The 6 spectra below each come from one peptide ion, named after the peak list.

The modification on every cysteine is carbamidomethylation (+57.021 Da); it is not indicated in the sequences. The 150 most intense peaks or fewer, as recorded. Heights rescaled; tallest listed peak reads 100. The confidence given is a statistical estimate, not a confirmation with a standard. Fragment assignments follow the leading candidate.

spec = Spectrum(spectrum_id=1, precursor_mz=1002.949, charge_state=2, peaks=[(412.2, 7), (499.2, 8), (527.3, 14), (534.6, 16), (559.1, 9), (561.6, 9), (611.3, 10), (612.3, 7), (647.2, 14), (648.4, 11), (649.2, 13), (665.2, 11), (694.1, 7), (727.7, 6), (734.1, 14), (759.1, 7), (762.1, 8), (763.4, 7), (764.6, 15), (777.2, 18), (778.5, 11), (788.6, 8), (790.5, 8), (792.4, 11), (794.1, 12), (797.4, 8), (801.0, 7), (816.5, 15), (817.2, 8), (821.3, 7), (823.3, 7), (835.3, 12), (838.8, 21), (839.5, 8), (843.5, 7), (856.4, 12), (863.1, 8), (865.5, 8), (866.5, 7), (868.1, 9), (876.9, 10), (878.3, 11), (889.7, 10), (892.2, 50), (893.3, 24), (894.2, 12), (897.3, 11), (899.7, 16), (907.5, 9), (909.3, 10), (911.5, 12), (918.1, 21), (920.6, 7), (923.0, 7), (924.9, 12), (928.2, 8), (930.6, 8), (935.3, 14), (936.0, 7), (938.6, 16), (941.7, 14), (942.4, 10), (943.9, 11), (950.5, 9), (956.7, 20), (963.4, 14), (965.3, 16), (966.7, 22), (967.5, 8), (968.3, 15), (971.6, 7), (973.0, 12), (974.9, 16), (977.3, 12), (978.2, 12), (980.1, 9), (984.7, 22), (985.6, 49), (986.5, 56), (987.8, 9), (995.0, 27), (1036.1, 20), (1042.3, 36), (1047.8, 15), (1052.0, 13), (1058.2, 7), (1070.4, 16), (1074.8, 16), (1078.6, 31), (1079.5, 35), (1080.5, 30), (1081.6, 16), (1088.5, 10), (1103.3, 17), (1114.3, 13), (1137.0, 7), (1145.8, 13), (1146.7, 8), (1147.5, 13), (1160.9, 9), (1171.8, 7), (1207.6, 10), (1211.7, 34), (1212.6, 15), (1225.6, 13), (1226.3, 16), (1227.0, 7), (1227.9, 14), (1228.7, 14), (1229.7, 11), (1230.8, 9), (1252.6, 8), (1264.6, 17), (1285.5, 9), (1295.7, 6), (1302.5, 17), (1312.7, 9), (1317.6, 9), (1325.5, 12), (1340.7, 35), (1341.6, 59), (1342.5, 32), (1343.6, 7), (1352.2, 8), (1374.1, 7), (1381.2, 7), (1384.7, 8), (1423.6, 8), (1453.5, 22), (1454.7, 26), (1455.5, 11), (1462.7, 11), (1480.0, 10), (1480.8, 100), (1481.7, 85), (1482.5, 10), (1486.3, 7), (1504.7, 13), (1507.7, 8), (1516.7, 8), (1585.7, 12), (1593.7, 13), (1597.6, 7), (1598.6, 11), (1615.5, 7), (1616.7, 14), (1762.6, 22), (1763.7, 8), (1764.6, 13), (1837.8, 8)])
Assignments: y7 at 777.2 | y8 at 892.2 | y10 at 1078.6 | y11 at 1225.6 | y12 at 1340.7 | y13 at 1453.5 | y17^2 at 938.6 | b6 at 665.2 | b6-H2O at 647.2 | b8-H2O at 909.3 | y8 isotope at 893.3
Call: ESGFMLDFGEDESGLFPK, 90%
Mods: none
Theoretical neutral mass: 2003.8823 Da
Cleavages seen: 7 of 17
From protein: Flavin-containing monooxygenase (KP509_34G041100, A0A8T2QKK6)
Protein positions: 425-442

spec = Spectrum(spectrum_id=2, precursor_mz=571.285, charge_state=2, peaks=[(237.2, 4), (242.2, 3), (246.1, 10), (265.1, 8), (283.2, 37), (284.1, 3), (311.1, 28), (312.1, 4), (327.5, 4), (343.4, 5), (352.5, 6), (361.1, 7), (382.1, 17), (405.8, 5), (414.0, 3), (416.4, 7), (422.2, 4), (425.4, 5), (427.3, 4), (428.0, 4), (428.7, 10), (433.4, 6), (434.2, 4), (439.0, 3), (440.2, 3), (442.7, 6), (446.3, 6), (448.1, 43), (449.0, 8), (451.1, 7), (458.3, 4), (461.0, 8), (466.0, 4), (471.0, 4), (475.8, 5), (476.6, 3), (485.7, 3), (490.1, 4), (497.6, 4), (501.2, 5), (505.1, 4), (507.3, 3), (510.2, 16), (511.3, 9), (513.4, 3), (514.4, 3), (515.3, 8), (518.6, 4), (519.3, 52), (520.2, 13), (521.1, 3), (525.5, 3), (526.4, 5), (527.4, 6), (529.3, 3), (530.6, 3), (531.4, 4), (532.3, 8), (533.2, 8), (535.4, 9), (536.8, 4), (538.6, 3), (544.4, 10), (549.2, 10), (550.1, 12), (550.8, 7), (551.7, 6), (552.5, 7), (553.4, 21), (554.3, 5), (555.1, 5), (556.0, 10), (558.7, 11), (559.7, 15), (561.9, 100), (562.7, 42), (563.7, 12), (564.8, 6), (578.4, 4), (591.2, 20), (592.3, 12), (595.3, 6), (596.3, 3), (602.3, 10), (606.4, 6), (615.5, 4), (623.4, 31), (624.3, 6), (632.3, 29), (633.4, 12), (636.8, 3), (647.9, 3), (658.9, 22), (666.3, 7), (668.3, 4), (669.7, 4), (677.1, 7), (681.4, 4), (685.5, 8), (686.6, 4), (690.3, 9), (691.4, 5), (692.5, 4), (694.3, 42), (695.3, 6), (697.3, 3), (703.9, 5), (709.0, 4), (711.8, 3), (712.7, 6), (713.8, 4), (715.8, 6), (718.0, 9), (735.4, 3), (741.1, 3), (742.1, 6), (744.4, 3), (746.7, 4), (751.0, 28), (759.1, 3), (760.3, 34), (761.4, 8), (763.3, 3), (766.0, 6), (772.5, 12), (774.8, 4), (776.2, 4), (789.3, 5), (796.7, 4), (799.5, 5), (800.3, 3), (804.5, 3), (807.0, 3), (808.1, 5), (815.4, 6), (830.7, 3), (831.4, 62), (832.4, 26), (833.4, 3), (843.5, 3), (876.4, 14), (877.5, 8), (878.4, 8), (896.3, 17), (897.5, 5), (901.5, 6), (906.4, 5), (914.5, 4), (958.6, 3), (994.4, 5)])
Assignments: y2 at 246.1 | y3 at 361.1 | y4 at 448.1 | y5 at 519.3 | y6 at 632.3 | y7 at 760.3 | y8 at 831.4 | b2 at 311.1 | b3 at 382.1 | b4 at 510.2 | b5 at 623.4 | b6 at 694.3 | b8 at 896.3 | y5-H2O at 501.2 | b7-H2O at 763.3 | a2 at 283.2 | prec-H2O^2 at 561.9 | y4 isotope at 449.0 | y5 isotope at 520.2 | b5 isotope at 624.3 | y6 isotope at 633.4 | b6 isotope at 695.3 | y7 isotope at 761.4 | y8 isotope at 832.4 | b8 isotope at 897.5
Call: FYAQLASDAR, 99%
Mods: none
Theoretical neutral mass: 1140.5564 Da
Cleavages seen: 7 of 9
From protein: Ribonuclease (KP509_26G032900, A0A8T2RM75)
Protein positions: 753-762

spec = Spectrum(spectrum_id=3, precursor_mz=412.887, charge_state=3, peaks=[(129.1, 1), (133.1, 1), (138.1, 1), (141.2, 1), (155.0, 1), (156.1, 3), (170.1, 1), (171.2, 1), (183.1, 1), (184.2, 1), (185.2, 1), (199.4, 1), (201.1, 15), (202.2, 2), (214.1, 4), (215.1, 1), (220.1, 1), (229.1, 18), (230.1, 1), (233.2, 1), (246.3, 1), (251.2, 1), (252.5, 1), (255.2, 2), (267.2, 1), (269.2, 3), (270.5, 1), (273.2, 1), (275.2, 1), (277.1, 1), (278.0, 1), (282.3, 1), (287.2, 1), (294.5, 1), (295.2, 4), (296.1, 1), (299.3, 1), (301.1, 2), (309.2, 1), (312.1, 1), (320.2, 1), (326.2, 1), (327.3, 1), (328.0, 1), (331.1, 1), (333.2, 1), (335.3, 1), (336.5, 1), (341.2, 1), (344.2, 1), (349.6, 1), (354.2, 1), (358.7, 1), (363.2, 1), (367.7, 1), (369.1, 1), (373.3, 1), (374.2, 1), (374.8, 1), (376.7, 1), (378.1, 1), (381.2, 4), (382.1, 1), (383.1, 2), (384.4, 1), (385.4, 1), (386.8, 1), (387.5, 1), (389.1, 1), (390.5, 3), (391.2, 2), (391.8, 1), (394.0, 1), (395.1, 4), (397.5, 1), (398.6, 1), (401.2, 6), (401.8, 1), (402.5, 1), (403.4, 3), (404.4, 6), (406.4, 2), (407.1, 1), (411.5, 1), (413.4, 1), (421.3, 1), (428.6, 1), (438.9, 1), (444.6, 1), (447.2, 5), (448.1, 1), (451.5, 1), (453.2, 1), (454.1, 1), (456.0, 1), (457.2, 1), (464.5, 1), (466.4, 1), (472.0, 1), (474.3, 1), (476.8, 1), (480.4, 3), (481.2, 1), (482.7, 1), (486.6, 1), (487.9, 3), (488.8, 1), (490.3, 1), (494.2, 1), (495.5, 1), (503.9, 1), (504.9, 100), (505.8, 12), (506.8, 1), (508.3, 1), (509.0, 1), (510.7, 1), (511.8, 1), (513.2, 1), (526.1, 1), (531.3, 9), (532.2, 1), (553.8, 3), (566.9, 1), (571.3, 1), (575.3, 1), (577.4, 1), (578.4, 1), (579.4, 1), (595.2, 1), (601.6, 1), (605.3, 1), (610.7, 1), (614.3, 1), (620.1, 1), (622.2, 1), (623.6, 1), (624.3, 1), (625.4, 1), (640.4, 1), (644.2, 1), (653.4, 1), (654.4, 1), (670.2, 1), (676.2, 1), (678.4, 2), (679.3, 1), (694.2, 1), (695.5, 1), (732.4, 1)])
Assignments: y9^2 at 504.9 | b2 at 229.1 | a2 at 201.1
Call: DIDIYLGDGKK, 85%
Mods: none
Theoretical neutral mass: 1235.6398 Da
Cleavages seen: 1 of 10
From protein: Nudix hydrolase domain-containing protein (KP509_09G087200, A0A8T2U4F5)
Protein positions: 270-280

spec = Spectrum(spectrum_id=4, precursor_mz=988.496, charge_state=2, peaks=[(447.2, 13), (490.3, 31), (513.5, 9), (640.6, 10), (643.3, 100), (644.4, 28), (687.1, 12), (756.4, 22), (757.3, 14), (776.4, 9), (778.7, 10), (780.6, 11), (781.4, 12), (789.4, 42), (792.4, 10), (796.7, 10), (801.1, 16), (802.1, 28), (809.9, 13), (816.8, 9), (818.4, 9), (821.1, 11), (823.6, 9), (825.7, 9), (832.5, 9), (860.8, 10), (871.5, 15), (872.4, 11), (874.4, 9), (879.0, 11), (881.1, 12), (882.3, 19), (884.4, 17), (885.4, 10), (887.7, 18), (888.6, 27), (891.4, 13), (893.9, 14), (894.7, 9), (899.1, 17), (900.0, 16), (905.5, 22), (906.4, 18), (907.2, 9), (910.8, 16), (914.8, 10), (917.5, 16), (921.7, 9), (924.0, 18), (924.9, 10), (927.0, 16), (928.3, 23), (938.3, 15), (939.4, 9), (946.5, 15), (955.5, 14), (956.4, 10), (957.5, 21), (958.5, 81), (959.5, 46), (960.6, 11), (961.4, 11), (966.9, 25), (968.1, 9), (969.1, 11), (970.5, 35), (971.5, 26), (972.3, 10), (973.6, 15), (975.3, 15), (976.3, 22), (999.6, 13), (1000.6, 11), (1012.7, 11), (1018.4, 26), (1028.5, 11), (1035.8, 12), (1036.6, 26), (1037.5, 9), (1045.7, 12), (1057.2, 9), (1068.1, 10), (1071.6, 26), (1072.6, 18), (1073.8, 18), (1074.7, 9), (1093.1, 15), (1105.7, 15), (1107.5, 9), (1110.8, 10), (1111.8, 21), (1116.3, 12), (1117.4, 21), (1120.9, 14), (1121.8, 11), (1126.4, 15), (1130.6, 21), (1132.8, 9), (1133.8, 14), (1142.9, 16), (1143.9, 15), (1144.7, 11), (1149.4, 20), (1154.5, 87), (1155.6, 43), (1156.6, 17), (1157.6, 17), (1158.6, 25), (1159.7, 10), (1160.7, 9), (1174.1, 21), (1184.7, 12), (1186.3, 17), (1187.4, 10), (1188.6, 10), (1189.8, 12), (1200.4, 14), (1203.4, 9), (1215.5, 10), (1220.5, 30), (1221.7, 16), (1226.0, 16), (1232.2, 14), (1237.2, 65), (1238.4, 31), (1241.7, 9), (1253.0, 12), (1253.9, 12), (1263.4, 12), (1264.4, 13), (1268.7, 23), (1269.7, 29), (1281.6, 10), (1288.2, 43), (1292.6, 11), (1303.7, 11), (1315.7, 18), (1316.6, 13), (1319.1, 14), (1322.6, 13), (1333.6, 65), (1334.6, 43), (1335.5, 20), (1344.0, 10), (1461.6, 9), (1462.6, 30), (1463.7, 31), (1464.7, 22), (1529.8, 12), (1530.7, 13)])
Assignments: y4 at 447.2 | y6 at 643.3 | y7 at 756.4 | y8 at 871.5 | y9 at 958.5 | y10 at 1071.6 | y11 at 1184.7 | b7 at 792.4 | b8 at 905.5 | b9 at 1018.4 | b11 at 1220.5 | b12 at 1333.6 | b14 at 1529.8 | y6 isotope at 644.4 | y8 isotope at 872.4 | y9 isotope at 959.5 | y10 isotope at 1072.6 | b11 isotope at 1221.7 | b12 isotope at 1334.6
Call: LDAESFELLSDIPVDANK, 90%
Mods: none
Theoretical neutral mass: 1974.9786 Da
Cleavages seen: 7 of 17
From protein: valine--tRNA ligase (KP509_08G062000, A0A8T2U657)
Protein positions: 860-877

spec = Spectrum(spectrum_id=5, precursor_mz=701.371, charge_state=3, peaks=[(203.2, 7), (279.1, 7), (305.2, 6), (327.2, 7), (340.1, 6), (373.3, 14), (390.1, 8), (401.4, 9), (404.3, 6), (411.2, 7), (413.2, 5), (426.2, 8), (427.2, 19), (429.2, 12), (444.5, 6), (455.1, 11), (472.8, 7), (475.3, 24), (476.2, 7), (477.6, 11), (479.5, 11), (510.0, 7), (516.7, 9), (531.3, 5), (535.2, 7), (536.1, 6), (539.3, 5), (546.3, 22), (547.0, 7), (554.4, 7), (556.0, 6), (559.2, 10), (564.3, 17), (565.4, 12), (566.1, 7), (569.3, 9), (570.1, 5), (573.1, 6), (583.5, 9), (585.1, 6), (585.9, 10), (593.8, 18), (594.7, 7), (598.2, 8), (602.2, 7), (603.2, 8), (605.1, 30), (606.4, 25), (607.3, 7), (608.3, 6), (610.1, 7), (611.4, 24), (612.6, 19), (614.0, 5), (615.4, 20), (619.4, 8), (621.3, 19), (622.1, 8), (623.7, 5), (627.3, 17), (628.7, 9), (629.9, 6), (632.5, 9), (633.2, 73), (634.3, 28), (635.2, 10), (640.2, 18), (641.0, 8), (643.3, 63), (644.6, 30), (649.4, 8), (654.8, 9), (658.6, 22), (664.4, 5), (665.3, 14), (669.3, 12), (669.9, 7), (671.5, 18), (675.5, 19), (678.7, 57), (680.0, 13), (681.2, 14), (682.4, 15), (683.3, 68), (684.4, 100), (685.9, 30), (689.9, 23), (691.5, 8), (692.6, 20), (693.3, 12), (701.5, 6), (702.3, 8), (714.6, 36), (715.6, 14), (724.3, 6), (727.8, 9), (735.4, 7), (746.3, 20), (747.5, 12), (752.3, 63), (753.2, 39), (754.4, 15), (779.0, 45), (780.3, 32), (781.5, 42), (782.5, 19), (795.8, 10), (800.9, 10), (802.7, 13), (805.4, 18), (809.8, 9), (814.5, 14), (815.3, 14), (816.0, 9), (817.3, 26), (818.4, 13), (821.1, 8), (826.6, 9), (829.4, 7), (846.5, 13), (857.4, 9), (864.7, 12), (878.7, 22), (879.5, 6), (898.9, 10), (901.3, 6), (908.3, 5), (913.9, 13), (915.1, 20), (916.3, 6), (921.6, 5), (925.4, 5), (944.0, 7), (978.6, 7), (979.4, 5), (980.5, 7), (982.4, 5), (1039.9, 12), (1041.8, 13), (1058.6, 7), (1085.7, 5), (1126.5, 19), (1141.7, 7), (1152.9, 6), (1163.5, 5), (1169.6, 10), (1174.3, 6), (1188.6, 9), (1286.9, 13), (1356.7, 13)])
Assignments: y4 at 475.3 | y5 at 546.3 | y6 at 675.5 | y7 at 746.3 | y8 at 817.3 | y16^2 at 846.5 | b4 at 411.2 | b6 at 569.3 | b7 at 682.4 | b8 at 781.5 | b11^2 at 593.8 | b12^2 at 643.3 | b13 at 1356.7 | b13^2 at 678.7 | b14^2 at 714.6 | b15^2 at 779.0 | b16^2 at 814.5 | b19^2 at 978.6 | b7-H2O at 664.4 | y4 isotope at 476.2 | y7 isotope at 747.5 | b8 isotope at 782.5 | y8 isotope at 818.4
Call: LPSLSALVEEFVAAEAEAQK, 90%
Mods: none
Theoretical neutral mass: 2101.0943 Da
Cleavages seen: 11 of 19
From protein: protein disulfide-isomerase (KP509_12G069100, A0A8T2TLX0)
Protein positions: 267-286

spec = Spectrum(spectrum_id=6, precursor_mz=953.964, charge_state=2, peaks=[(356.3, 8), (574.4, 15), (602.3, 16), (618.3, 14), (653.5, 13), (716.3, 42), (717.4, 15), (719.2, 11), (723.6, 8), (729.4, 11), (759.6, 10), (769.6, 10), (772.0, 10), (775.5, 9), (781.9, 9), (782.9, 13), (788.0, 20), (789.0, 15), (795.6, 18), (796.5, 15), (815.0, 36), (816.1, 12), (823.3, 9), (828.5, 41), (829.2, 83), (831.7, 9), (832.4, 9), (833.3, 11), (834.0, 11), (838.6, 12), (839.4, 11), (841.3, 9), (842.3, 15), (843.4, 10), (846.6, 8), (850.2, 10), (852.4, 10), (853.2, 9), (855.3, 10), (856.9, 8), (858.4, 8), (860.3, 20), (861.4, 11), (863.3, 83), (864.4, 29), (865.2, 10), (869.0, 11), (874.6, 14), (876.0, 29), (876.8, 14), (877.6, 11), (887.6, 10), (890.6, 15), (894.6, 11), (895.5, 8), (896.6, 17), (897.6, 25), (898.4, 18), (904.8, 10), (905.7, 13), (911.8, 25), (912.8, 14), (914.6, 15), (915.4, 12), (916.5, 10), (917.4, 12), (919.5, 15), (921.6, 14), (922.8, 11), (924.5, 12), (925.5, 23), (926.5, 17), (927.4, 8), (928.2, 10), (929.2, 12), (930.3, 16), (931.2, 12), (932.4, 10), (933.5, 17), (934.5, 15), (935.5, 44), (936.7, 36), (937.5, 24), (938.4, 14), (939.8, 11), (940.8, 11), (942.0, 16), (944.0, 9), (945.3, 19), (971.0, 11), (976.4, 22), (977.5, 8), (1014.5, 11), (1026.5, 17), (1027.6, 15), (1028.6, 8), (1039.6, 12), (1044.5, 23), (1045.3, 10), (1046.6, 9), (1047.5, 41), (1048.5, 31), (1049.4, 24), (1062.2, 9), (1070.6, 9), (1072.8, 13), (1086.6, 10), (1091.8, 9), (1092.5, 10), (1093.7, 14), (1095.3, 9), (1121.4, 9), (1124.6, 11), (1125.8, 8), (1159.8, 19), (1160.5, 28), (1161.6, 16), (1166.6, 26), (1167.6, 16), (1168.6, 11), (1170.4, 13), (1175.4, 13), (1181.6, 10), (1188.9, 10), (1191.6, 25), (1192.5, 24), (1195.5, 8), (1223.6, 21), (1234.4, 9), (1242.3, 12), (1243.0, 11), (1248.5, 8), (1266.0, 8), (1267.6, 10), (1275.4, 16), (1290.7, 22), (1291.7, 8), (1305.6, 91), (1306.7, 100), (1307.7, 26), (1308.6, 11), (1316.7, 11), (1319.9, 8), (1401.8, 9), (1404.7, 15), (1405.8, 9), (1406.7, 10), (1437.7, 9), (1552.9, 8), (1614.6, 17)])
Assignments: y6 at 716.3 | y7 at 863.3 | y8 at 976.4 | y9 at 1047.5 | y10 at 1160.5 | b7 at 860.3 | b9 at 1044.5 | b10 at 1191.6 | y5-NH3 at 602.3 | b7-H2O at 842.3 | b9-H2O at 1026.5 | a7 or y14^2 at 832.4 | y6 isotope at 717.4 | b7 isotope at 861.4 | y7 isotope at 864.4 | y8 isotope at 977.5 | b9 isotope at 1045.3 | y9 isotope at 1048.5 | y10 isotope at 1161.6 | b10 isotope at 1192.5
Call: ENIDQFLAIM[+15.9949]PEDSLR, 90%
Mods: oxidation on M10
Theoretical neutral mass: 1905.9142 Da
Cleavages seen: 5 of 15
From protein: Uncharacterized protein (KP509_25G000400, A0A8T2RPT4)
Protein positions: 301-316

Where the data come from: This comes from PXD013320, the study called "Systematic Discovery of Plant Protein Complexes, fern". Taxon: Ceratopteris richardii. Proteins were proteolysed with trypsin. Which instrument? Orbitrap Fusion. Low-resolution MS/MS; allow 0.5 m/z on fragment masses.